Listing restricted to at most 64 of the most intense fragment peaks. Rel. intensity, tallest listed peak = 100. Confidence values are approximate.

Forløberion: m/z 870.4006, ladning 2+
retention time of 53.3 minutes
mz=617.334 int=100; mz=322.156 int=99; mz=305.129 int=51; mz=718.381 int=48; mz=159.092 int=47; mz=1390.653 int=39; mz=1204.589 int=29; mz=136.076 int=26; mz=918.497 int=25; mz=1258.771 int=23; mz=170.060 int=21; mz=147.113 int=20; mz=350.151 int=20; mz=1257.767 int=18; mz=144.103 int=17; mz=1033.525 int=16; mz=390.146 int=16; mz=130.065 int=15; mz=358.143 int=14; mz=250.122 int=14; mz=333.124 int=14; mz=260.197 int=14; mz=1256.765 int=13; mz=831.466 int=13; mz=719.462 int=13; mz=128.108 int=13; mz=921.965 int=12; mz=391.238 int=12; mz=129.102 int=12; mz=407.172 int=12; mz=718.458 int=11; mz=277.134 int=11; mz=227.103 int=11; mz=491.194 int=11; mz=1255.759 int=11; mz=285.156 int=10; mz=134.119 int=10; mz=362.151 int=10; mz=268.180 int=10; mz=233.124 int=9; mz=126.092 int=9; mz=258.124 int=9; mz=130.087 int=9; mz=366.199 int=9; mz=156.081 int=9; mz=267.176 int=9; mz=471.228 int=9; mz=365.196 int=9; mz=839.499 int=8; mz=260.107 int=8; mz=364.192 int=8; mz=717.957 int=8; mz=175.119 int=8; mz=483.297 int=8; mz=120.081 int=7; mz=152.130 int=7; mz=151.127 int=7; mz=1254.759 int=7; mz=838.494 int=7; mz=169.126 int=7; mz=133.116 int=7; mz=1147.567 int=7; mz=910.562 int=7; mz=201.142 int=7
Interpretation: WYGEGNDSITPQ(deam)MIK
Probability correct: 98%
Molecular formula: C77H114N18O26S | Mass error: -0.3 ppm | Intensity explained: 54% | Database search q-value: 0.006 | Observed mass: 1738.787 Da
Labelled peaks: 129.102 is y1-H2O; 130.087 is y1-NH3; 136.076 is immonium Y; 147.113 is y1; 159.092 is immonium W; 227.103 is internal PQ(deam); 260.197 is y2; 322.156 is a2; 350.151 is b2; 358.143 is internal PQ(deam)M; 391.238 is y3; 407.172 is b3; 471.228 is internal PQ(deam)MI; 617.334 is y5; 718.381 is y6; 831.466 is y7; 918.497 is y8; 1033.525 is y9; 1147.567 is y10; 1204.589 is y11; 1390.653 is y13

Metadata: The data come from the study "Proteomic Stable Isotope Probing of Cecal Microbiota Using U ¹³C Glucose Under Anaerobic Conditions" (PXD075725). Experimental condition: organism: mouse cecal microbiota; treatment: 100% U-13C glucose labelling; medium: deoxygenated M9 medium with 0.3 g/L sodium thioglycolate; setting: anaerobic incubation. The proteins underwent trypsin digestion. The instrument in this experiment was Orbitrap Fusion Lumos; ions were fragmented by HCD.